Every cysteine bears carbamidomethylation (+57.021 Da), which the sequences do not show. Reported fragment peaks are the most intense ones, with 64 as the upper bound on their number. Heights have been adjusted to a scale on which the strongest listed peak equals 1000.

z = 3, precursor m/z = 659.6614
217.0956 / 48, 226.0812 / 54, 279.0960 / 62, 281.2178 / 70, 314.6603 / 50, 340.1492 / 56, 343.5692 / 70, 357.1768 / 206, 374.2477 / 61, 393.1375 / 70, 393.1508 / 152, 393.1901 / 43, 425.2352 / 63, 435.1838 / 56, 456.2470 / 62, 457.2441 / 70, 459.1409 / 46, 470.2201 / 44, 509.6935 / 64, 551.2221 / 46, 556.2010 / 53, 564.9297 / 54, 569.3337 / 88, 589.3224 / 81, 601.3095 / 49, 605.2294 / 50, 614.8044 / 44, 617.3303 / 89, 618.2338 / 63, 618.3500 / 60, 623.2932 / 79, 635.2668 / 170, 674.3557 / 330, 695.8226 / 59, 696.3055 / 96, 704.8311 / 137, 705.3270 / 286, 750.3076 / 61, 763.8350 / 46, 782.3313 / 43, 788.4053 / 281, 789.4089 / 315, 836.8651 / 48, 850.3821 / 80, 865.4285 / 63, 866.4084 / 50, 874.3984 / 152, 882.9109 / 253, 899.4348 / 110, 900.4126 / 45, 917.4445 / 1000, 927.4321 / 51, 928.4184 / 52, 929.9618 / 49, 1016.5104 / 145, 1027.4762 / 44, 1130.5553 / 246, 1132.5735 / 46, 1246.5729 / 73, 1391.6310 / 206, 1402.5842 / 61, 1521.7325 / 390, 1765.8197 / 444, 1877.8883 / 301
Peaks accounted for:
374.2477	y3
617.3303	y5
674.3557	y6
788.4053	y7
917.4445	y8
1016.5104	y9
1130.5553	y10
623.2932	y11++
704.8311	y12++
1521.7325	y13
882.9109	y15++
1877.8883	y16
456.2470	b4
569.3337	b5
899.4348	y8-H2O
900.4126	y8-NH3
1391.6310	y12-NH3
695.8226	y12-H2O++
696.3055	y12-NH3++
874.3984	y15-NH3++
279.0960	internal YD
357.1768	internal LNE
393.1375	internal YDN
Proposed sequence: VLNELYDNVENGNEAKR
Probability: 0.99
Monoisotopic mass: 1975.9599 Da
Precursor error: +1.2 ppm
From protein: Probable ketol-acid reductoisomerase, mitochondrial (ilv5, P78827)
Position in protein: 345-361
Observed mass: 1975.962 Da

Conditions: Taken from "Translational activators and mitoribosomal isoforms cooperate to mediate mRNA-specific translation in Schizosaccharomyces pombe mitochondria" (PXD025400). The sample derives from Schizosaccharomyces pombe 927. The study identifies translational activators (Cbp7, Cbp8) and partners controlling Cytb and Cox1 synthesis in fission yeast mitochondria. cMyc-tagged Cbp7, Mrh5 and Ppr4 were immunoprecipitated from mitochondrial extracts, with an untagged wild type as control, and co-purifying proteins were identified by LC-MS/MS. Sample details: material: mitochondria; extract: anti-cMyc immunoprecipitate. The proteins had been digested by trypsin. Instrument | timsTOF Pro.